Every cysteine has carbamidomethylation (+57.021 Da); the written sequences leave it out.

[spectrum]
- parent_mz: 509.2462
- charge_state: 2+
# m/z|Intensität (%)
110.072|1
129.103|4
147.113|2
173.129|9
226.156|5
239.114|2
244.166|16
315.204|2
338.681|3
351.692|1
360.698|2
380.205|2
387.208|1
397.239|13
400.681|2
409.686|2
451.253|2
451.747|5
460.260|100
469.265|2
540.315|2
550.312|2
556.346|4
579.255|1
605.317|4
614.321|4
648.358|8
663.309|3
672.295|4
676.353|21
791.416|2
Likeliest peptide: none found
Neutral mass: 1016.478 Da

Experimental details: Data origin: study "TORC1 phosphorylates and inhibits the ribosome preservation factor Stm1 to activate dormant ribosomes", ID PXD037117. Species in the dataset: Saccharomyces cerevisiae and Homo sapiens. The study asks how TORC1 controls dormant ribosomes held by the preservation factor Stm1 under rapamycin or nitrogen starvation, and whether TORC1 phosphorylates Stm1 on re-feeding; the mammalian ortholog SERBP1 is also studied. The sample: extract: phosphopeptides (Fe(III)-IMAC enrichment). Measured on Orbitrap Fusion Lumos.